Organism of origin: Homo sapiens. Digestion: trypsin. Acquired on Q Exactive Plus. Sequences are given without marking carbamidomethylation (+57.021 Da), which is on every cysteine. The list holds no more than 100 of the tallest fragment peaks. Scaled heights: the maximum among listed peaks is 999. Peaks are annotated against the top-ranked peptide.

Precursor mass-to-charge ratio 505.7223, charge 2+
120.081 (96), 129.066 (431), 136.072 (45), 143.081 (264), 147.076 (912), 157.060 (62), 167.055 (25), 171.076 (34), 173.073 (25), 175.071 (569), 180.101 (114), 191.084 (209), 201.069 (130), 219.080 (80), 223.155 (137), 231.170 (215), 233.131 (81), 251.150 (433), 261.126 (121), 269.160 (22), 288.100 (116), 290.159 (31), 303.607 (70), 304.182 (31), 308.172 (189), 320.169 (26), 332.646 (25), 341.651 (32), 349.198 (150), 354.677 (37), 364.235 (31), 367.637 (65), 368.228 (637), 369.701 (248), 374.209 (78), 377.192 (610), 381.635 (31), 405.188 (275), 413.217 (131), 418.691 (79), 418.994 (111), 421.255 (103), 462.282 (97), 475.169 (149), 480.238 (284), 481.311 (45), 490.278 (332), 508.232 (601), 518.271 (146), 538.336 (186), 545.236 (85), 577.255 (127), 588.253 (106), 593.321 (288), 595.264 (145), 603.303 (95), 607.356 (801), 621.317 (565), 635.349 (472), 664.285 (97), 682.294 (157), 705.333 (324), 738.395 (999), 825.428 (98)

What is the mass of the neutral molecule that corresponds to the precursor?
1009.430 Da, which is the difference m/z − 1.00728 multiplied by 2.

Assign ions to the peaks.
| m/z | ion |
|---|---|
| 231.170 | y2 |
| 368.228 | y3 |
| 481.311 | y4 |
| 538.336 | y5 |
| 705.333 | y6 |
| 418.691 | y7++ |
| 175.071 | b2 |
| 607.356 | y6-H3PO4 |
| 304.182 | y6-H3PO4++ |
| 738.395 | y7-H3PO4 |
| 369.701 | y7-H3PO4++ |
| 825.428 | y8-H3PO4 |
| 413.217 | y8-H3PO4++ |
| 157.060 | b2-H2O |
| 288.100 | b3-H2O |
| 545.236 | b6-H3PO4 |
| 682.294 | b7-H3PO4 |
| 341.651 | b7-H3PO4++ |
| 381.635 | b7-H2O++ |
| 147.076 | a2 |
| 191.084 | int SM-CO |
| 201.069 | int SM-H2O |
| 219.080 | int SM |
| 223.155 | int LH-CO |
| 251.150 | int LH |
| 308.172 | int GLH |
| 364.235 | int LHL |
| 421.255 | int GLHL |
| 475.169 | int S[Phospho]GLH |

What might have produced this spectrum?
* SSMS[Phospho]GLHLV (prob. 99%)

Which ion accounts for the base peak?
The ion at m/z 738.395 is y7-H3PO4, corresponding to the last 7 residues (MSGLHLV), charge 1+ after loss of phosphoric acid.

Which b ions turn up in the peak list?
b2.

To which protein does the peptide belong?
Acetyl-CoA carboxylase 1 (ACACA, Q13085), residues 77 to 85.